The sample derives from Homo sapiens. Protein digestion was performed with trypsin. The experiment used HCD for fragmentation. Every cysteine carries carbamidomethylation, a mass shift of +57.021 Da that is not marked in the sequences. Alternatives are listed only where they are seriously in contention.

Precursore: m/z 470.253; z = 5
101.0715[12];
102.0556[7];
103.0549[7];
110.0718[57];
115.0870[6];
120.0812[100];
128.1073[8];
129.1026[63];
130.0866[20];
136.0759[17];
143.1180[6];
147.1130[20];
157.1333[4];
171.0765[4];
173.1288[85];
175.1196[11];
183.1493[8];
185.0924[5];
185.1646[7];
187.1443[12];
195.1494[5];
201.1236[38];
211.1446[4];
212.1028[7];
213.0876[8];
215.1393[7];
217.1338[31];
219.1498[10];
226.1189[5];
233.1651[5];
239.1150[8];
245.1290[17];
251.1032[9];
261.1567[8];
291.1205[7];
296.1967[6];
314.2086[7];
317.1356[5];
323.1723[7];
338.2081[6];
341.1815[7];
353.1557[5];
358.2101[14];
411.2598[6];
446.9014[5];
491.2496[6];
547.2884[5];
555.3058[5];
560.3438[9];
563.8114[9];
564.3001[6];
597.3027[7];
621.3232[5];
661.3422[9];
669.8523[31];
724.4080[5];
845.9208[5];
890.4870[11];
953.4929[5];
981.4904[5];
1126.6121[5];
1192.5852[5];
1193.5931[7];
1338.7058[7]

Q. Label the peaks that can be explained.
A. 147.1130 (y1 +K) | 261.1567 (y2 +N) | 358.2101 (y3 +P) | 1126.6121 (y9) | 563.8114 (y9(2+)) | 621.3232 (y10(2+) +D) | 1338.7058 (y11 +P) | 669.8523 (y11(2+)) | 446.9014 (y11(3+)) | 845.9208 (y14(2+) +NTH) | 597.3027 (y15(3+) +V) | 201.1236 (b2 +TV) | 314.2086 (b3 +L) | 411.2598 (b4 +P) | 129.1026 (y1-H2O) | 130.0866 (y1-NH3) | 341.1815 (y3-NH3) | 981.4904 (y8-NH3) | 491.2496 (y8-NH3(2+)) | 555.3058 (y9-NH3(2+)) | 661.3422 (y11-NH3(2+)) | 296.1967 (b3-H2O) | 173.1288 (a2) | 183.1493 (internal LP-CO) | 185.0924 (internal PD-CO) | 211.1446 (internal LP) | 212.1028 (internal NP) | 213.0876 (internal PD) | 217.1338 (internal PF-CO) | 239.1150 (internal TH) | 245.1290 (internal PF) | 353.1557 (internal NTH) | 724.4080 (internal PDKLRN) | 110.0718 (Imm-H) | 120.0812 (Imm-F)

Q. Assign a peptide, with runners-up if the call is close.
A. TVLPFVNTHPDKLRNPCPNK
How sure: 99%